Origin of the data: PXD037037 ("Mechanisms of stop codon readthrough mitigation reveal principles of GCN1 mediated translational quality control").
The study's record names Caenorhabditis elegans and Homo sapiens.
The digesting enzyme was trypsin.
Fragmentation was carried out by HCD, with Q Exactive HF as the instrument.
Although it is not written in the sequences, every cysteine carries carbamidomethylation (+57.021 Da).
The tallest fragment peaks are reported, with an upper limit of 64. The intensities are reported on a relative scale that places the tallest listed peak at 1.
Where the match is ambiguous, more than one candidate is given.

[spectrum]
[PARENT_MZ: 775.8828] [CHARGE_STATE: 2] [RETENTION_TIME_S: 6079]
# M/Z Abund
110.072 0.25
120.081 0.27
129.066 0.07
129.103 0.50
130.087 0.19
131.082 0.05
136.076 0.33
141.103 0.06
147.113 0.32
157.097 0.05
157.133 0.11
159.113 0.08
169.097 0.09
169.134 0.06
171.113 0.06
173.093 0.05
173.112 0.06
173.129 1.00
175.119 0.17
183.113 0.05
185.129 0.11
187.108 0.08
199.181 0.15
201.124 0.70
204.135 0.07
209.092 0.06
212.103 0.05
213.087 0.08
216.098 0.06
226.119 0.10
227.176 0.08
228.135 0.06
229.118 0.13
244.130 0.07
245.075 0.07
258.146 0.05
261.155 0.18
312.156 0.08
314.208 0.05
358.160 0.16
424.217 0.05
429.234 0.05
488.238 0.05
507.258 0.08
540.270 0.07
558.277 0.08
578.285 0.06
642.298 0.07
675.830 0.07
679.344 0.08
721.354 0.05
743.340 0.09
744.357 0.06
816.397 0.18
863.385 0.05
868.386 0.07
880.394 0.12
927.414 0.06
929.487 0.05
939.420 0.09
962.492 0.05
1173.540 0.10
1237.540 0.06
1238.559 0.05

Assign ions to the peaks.
147.113 [y1 +K], 261.155 [y2 +N], 424.217 [y3 +Y], 642.298 [y5 +AM[Oxidation]], 743.340 [y6 +T], 880.394 [y7 +H], 1237.540 [y10 +DEI], 675.830 [y11++ +L], 201.124 [b2 +SL], 314.208 [b3 +L], 429.234 [b4 +D], 558.277 [b5 +E], 129.103 [y1-H2O], 130.087 [y1-NH3], 244.130 [y2-NH3], 507.258 [y4-CH4SO], 679.344 [y6-CH4SO], 816.397 [y7-CH4SO], 863.385 [y7-NH3], 929.487 [y8-CH4SO], 488.238 [y8-H2O++], 183.113 [b2-H2O], 540.270 [b5-H2O], 962.492 [b9-H2O], 173.129 [a2], 173.093 [internal TA], 199.181 [internal LL-CO], 227.176 [internal LL], 229.118 [internal LD], 245.075 [internal DE], 358.160 [internal LDE], 110.072 [H immonium], 136.076 [Y immonium]

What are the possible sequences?
1) SLLDEIHTAM[Oxidation]YNK | 99%

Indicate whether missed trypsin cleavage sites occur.
No, none.

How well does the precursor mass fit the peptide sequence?
Error in ppm: +4.1 (calculated m/z 775.8796).